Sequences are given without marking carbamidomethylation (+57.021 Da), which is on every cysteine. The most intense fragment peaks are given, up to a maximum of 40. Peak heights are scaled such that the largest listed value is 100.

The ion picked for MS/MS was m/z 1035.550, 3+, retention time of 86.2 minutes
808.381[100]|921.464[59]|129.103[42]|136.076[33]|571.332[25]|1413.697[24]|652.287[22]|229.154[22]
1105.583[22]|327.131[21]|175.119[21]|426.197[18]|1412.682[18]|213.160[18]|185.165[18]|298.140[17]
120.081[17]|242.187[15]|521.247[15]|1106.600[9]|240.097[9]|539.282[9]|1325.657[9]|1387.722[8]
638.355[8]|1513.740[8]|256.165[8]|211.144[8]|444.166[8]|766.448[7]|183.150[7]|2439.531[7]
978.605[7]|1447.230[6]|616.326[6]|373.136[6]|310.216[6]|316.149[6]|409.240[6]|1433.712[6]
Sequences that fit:
  IKVPDNVLVQQEDLTSGYALLGVMMNTR (90%)
Matched intensity: 67% | Bonds covered: 12 of 27 | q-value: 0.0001 | Measured neutral mass: 3103.628 Da | Stretches of unproven order: I1-K2, V3-V7, L8-V9, Q10-L14, G17-Y18, A19-L20, G22-V23, M25-T27
Peak assignments:
- 175.119: y1
- 521.247: y4
- 652.287: y5
- 808.381: y7
- 921.464: y8
- 1105.583: y10
- 1325.657: y12
- 1412.682: y13
- 1513.740: y14
- 242.187: b2
- 766.448: b7
- 978.605: b9
- 211.144: b4-NH3 2+
- 185.165: int(VL-CO)
- 213.160: int(VL)
- 327.131: int(PDN)
- 373.136: int(QED)
- 426.197: int(VPDN)
- 539.282: int(PDNVL)
- 136.076: imm. Y
- 1413.697: y13 isotope

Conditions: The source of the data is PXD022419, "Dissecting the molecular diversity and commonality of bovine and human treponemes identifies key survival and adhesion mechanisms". Digested with trypsin. For these measurements the instrument was Q Exactive.